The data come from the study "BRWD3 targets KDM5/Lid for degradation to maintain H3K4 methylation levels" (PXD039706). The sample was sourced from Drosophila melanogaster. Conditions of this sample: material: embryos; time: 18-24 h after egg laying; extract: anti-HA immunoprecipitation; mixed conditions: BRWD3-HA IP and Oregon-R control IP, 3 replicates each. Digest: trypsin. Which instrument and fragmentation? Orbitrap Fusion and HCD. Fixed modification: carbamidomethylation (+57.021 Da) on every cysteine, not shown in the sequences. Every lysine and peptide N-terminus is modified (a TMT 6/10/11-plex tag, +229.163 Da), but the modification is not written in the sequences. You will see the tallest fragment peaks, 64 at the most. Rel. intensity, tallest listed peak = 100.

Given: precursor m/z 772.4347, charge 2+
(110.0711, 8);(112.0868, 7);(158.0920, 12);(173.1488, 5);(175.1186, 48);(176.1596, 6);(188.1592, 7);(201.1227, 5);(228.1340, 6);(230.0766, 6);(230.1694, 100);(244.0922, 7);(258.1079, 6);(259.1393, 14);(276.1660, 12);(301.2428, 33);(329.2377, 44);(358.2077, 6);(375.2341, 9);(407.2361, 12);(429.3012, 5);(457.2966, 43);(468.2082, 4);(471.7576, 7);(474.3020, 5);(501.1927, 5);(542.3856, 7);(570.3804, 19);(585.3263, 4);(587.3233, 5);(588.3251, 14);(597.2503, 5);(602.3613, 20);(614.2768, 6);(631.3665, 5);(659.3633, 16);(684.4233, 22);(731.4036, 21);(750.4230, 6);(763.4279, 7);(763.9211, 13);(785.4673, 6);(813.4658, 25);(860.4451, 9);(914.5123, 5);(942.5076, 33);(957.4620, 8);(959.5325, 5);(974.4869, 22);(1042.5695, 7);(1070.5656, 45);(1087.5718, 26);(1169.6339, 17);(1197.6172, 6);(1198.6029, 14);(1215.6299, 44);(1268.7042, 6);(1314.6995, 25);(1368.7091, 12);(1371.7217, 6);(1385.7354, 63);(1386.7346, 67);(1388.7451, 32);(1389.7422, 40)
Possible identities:
* VQLNEEQVVTR (99%)
PTMs: only the fixed ones; Calculated mass: 1542.8569 Da; Precursor error: -1.3 ppm; Share of listed intensity explained: 67%; Cleavages seen: 10 of 10; Taxon: Drosophila melanogaster; Order taken from the database: none
Matched peaks: 175.12 -> y1; 276.17 -> y2; 375.23 -> y3; 474.30 -> y4; 602.36 -> y5; 731.40 -> y6; 860.45 -> y7; 974.49 -> y8; 1087.57 -> y9; 1215.63 -> y10; 329.24 -> b1; 457.30 -> b2; 570.38 -> b3; 684.42 -> b4; 813.47 -> b5; 942.51 -> b6; 1070.57 -> b7; 1169.63 -> b8; 1268.70 -> b9; 158.09 -> y1-NH3; 259.14 -> y2-NH3; 358.21 -> y3-NH3; 957.46 -> y8-NH3; 1197.62 -> y10-H2O; 1198.60 -> y10-NH3; 301.24 -> a1; 429.30 -> a2; 542.39 -> a3; 785.47 -> a5; 914.51 -> a6; 1042.57 -> a7; 763.43 -> precursor-H2O^2; 763.92 -> precursor-NH3^2; 201.12 -> VT internal; 228.13 -> LN internal; 244.09 -> NE internal; 258.11 -> EQ internal; 501.19 -> NEEQ internal; 112.09 -> imm R-NH3; 230.17 -> cleaved tag